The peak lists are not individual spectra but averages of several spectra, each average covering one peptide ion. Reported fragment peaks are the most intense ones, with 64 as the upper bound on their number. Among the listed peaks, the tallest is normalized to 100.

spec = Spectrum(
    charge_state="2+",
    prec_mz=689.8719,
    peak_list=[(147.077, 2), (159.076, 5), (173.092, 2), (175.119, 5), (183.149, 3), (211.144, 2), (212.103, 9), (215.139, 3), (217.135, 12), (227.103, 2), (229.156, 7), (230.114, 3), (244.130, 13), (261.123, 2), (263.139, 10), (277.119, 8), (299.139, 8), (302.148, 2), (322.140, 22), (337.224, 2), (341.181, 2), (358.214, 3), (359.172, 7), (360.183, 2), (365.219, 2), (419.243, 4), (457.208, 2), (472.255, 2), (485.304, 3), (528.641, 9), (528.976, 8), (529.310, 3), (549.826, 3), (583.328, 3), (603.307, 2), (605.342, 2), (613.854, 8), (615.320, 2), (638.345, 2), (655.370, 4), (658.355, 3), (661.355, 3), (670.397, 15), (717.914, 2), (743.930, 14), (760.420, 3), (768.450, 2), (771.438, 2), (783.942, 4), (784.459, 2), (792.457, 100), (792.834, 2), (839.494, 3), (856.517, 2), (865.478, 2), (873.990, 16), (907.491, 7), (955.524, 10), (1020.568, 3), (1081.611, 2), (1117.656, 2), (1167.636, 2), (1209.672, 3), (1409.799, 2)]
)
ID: PNFIFVANIESK
Match confidence: strong
PTMs: none
Calculated monoisotopic mass: 1377.7293 Da
Matched intensity: 9%
From protein: Glycine--tRNA ligase beta subunit (glyS, P00961)
Protein positions: 299-310
Peak labels: 661.355 y(6); 760.420 y(7) +V; 907.491 y(8) +F; 1020.568 y(9) +I; 1167.636 y(10) +F; 212.103 b(2) +PN; 359.172 b(3) +F; 472.255 b(4) +I

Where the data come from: The sample derives from Escherichia coli. Ions fragmented via HCD.